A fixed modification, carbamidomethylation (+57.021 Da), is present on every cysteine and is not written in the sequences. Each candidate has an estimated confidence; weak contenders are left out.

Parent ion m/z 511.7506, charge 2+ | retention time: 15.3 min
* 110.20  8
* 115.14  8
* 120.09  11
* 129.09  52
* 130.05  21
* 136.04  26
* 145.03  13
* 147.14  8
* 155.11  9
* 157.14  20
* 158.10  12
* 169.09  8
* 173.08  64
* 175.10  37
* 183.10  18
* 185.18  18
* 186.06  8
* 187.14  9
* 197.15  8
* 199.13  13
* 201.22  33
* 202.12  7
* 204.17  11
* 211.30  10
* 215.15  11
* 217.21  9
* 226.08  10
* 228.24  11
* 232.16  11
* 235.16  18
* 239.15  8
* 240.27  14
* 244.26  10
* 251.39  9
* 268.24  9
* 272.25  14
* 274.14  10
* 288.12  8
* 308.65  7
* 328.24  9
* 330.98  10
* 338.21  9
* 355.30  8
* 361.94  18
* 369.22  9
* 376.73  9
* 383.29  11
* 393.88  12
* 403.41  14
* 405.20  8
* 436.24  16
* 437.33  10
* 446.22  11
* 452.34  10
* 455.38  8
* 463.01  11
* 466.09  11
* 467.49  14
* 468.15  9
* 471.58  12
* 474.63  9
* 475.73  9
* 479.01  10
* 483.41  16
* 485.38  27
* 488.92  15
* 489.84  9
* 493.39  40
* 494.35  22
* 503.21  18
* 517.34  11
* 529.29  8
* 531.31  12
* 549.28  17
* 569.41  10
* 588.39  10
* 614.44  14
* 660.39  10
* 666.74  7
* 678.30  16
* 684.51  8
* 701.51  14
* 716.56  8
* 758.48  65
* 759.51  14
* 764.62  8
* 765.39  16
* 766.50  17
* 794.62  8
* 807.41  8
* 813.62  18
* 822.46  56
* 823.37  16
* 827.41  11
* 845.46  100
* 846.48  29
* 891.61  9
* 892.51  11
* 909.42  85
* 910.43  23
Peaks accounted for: 157.14 -> y1-H2O, 173.08 -> a2, 175.10 -> y1, 183.10 -> b2-H2O, 201.22 -> b2, 436.24 -> y3, 455.38 -> y8++, 549.28 -> y4, 678.30 -> y5, 765.39 -> y6, 822.46 -> y7, 823.37 -> y7 isotope, 909.42 -> y8, 910.43 -> y8 isotope
Putative peptide: ISGSELM[Oxidation]NR, 99%
Modified residues: oxidation on M7
Molecular formula: C40H71N13O16S
Calculated mass: 1021.4862 Da
Error: +0.4 ppm
Matched intensity: 26%

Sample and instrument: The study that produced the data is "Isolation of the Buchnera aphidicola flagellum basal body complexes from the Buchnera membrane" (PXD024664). Sample origin: Buchnera aphidicola str. APS (Acyrthosiphon pisum). The enzyme used for digestion was trypsin. Instrument | Orbitrap Fusion. Fragment m/z values are accurate only to about 0.5.